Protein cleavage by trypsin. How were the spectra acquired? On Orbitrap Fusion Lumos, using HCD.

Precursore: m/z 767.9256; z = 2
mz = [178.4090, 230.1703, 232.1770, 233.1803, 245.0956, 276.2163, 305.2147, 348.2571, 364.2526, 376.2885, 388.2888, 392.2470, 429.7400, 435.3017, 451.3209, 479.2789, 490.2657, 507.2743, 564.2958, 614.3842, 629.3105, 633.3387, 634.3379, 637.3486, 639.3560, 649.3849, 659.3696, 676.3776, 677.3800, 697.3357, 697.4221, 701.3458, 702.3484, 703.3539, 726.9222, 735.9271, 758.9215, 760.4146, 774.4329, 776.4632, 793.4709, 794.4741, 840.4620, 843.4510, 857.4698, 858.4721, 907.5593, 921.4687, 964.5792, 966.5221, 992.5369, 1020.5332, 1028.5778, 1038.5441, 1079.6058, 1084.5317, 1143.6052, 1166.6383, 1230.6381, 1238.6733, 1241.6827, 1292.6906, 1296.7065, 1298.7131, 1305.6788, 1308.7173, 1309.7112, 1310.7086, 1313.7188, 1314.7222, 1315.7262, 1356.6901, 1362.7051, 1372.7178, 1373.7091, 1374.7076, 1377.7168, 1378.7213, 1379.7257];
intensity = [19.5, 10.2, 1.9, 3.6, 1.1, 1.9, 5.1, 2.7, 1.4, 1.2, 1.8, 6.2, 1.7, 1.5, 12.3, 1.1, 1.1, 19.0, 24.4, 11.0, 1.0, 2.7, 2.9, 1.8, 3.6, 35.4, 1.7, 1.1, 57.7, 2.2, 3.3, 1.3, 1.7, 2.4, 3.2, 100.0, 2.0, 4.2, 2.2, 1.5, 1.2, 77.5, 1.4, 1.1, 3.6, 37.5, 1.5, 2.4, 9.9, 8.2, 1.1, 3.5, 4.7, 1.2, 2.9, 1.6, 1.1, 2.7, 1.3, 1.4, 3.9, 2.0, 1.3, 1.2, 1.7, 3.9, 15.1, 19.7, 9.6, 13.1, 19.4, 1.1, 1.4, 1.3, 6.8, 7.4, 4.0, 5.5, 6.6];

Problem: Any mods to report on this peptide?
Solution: The answer is yes: a TMTpro tag on the N-terminus, oxidation on M6 and a TMTpro tag on K8.

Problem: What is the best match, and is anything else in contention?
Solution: [+304.2071]-SDGIPM[+15.9949]YK[+304.2071] 99%

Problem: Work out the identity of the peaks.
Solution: 735.93 precursor-CH4SO^2, 794.47 y4-CH4SO, 677.38 b4, 858.47 y4, 649.38 a4, 564.30 b3, 507.27 b2, 451.32 y1, 614.38 y2, 964.58 y6-CH4SO, 392.25 b1, 305.21 whole tag, 1028.58 y6, 857.47 b6-CH4SO, 1020.53 b7-CH4SO, 697.42 y3-CH4SO, 1079.61 y7-CH4SO, 921.47 b6, 774.43 b5, 758.92 precursor-H2O^2, 429.74 y4^2, 659.37 b4-H2O, 1084.53 b7, 907.56 y5-CH4SO, 840.46 y4-H2O, 364.25 a1, 479.28 a2, 1143.61 y7

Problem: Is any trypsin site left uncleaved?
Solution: Count: 0.

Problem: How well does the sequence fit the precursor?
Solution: Against the calculated m/z of 767.9252, the error is +0.5 ppm.